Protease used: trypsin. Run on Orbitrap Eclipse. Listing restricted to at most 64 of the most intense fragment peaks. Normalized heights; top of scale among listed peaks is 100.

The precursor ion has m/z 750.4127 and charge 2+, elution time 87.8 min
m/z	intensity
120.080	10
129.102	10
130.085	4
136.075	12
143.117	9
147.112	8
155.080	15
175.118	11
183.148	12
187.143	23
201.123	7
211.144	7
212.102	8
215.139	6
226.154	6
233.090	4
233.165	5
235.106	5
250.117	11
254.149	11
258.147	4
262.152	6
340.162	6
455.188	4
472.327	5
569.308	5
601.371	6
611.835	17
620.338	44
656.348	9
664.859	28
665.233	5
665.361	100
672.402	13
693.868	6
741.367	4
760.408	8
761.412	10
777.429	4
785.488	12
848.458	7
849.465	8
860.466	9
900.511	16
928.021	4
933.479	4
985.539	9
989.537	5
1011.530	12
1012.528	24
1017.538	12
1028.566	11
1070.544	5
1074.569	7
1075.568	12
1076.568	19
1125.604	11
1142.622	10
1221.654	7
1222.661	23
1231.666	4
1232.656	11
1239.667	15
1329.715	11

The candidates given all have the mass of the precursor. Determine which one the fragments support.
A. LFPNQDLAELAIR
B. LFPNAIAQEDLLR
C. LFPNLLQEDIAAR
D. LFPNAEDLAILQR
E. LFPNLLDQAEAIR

Select A (LFPNQDLAELAIR).

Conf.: almost certain
Assignments: 175.12 is y1 | 472.33 is y4 | 601.37 is y5 | 672.40 is y6 | 785.49 is y7 | 900.51 is y8 | 1028.57 is y9 | 1142.62 is y10 | 1239.67 is y11 | 620.34 is y11^2 | 693.87 is y12^2 | 1011.53 is y9-17 | 1125.60 is y10-17 | 1221.65 is y11-18 | 1222.66 is y11-17 | 611.84 is y11-17^2 | 233.17 is a2 | 340.16 is int. PNQ | 455.19 is int. PNQD | 120.08 is Imm-F